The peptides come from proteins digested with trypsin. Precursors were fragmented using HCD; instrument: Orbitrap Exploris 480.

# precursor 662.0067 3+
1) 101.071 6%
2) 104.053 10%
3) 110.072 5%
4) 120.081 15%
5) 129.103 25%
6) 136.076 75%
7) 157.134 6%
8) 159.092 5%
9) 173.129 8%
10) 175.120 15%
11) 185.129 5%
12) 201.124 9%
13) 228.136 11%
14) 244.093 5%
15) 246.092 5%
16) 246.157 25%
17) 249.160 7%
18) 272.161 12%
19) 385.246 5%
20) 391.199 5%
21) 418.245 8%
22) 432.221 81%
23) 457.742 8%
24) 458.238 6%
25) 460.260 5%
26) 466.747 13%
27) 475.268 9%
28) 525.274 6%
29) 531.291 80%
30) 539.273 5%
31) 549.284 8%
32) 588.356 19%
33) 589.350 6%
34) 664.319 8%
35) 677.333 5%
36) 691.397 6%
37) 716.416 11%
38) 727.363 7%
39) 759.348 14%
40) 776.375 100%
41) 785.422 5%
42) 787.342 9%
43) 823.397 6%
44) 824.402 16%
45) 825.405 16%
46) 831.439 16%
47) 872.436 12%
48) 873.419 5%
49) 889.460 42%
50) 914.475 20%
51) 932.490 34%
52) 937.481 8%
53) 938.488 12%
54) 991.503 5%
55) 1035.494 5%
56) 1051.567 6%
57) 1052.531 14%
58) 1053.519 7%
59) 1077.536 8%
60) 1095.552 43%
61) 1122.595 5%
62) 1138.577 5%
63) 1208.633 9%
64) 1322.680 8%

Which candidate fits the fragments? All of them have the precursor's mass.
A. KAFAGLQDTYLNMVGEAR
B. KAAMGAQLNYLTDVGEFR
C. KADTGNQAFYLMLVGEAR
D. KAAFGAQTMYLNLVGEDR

Answer: A

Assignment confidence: confident
Annotated peaks:
imm(Q)	101.07
imm(M)	104.05
imm(F)	120.08
imm(Y)	136.08
y1	175.12
int(LN)	228.14
int(QD)	244.09
int(NM)	246.09
y2	246.16
int(YLN)	391.20
b4	418.25
y4	432.22
b9-18^2	457.74
b5-17	458.24
b9^2	466.75
b5	475.27
y5	531.29
b10-18^2	539.27
b6	588.36
b7	716.42
b13^2	727.36
y7-17	759.35
y7	776.38
b8	831.44
y8-17	872.44
y8	889.46
b9-18	914.48
b9	932.49
y9-17	1035.49
y9	1052.53
b10-18	1077.54
b10	1095.55
b11	1208.63
b12	1322.68